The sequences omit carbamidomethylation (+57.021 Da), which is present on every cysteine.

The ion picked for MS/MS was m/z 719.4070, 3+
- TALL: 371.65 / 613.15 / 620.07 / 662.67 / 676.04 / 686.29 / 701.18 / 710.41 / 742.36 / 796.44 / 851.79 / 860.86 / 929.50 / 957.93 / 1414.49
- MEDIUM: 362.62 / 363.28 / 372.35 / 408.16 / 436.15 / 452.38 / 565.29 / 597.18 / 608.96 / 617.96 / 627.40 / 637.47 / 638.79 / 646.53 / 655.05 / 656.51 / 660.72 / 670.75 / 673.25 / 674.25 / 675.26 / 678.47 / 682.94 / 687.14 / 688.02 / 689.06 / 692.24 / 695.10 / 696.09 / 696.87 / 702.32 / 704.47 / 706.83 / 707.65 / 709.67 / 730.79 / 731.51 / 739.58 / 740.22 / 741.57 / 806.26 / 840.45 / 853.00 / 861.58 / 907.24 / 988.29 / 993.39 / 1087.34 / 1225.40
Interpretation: VAAGHELQPLAIVDQR(+6)PSSR(+6) - very strong, 99%
Mods: a heavy SILAC label on R16 and a heavy SILAC label on R20; Theoretical neutral mass: 2155.1901 Da; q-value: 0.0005; Protein match: Gap junction alpha-1 protein (Gja1, P23242); Protein positions: 347-366
Matched peaks: 371.65 y6^2+ | 408.16 a5 | 436.15 b5 | 452.38 b9^2+ or y4 | 565.29 b6 | 597.18 y5-NH3 | 620.07 y16^3+ | 627.40 y11^2+ | 662.67 y18^3+ | 676.04 y12^2+ | 686.29 y19^3+ | 730.79 y13-H2O^2+ | 740.22 y13^2+ | 742.36 y6 | 796.44 y14^2+ | 806.26 b8 | 840.45 y7-NH3 | 860.86 y15^2+ | 929.50 y16^2+ | 957.93 y17^2+ | 988.29 b19^2+ | 993.39 y18^2+ | 1087.34 b11 | 1414.49 b14

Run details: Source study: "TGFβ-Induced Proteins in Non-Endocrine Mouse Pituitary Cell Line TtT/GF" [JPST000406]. Sample source (organism): Mus musculus. Conditions of this sample: strain: TtT/GF; material: cultured cells; silac mix: vehicle (light) and SB431542 TGFβ receptor I inhibitor (heavy); fraction: fraction 15. Protease used: trypsin. The peptides were measured on LTQ Orbitrap. Fragment m/z values are accurate only to about 0.5.